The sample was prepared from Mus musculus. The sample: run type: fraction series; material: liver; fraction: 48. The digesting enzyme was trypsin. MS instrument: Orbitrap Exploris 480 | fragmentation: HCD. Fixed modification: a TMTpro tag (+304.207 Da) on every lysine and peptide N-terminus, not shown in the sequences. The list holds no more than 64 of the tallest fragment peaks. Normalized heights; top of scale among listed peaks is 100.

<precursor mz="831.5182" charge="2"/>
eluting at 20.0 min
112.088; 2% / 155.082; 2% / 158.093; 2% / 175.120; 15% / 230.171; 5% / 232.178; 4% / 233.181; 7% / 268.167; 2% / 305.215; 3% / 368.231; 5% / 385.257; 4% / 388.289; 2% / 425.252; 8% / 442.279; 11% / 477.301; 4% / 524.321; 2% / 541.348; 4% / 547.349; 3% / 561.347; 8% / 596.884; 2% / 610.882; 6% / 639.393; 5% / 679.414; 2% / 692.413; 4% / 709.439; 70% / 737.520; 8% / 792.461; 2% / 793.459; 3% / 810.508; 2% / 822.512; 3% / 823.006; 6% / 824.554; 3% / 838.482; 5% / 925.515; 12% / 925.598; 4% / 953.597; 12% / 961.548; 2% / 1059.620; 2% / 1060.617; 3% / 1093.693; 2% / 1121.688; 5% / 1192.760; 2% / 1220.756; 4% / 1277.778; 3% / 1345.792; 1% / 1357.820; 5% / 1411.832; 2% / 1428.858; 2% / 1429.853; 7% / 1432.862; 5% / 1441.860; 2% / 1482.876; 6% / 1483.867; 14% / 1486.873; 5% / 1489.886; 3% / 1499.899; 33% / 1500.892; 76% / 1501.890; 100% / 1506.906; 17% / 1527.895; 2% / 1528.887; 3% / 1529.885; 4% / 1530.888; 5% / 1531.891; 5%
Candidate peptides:
1) KSEPAVGPLR | high, 99%
Calculated mass: 1661.0121 Da
Cleavages seen: 7 of 9
Precursor neutral mass: 1661.022 Da
Residues the ladder does not order: P4-A5, P8-L9
Interpreted peaks:
112.09  immonium R-17
158.09  y1-17
175.12  y1
268.17  int(PAV)
305.22  intact tag
368.23  y3-17
385.26  y3
425.25  y4-17
442.28  y4
524.32  y5-17
541.35  y5
561.35  b5^2+
610.88  b6^2+
639.39  b7^2+
692.41  y7-17
709.44  y7
737.52  b1
822.51  parent-18^2+
823.01  parent-17^2+
824.55  b2
838.48  y8
925.52  y9
925.60  a3
953.60  b3
1093.69  a5
1121.69  b5
1192.76  a6
1220.76  b6
1277.78  b7